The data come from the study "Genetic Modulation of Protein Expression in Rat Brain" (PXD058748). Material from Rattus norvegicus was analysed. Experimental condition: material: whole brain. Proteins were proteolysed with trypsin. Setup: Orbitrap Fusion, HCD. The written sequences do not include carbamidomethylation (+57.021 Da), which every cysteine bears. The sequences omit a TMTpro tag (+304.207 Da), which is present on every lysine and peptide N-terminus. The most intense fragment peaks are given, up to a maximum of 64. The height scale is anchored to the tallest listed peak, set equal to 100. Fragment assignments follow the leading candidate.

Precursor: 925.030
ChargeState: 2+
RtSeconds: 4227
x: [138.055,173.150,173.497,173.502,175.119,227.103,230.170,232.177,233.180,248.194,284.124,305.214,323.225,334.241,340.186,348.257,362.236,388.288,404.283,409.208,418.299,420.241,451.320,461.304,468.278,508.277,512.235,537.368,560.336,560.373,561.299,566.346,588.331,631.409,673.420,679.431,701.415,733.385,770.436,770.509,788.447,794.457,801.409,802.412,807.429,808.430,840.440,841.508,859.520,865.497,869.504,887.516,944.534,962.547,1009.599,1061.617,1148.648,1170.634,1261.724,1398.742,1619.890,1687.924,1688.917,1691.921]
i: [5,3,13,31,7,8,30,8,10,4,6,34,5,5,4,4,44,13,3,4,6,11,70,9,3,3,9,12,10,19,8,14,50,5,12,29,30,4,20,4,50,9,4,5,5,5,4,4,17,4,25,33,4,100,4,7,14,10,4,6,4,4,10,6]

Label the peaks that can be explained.
962.547: y6
451.320: y1
788.447: b5
588.331: b3
362.236: b1
305.214: intact tag
887.516: b6
701.415: b4
679.431: y3
869.504: b6-18
770.436: b5-18
859.520: a6
566.346: y2
1148.648: y8
673.420: a4
560.336: a3
1170.634: b9
794.457: y4
512.235: PADLD internal
227.103: PE internal
1061.617: y7
284.124: PAD internal
1398.742: b11
334.241: a1
340.186: PEI internal
1261.724: y9
865.497: y5
944.534: y6-18

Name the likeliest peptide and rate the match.
GPEISVPADLDK
How sure: 99%
Not ruled out: n/a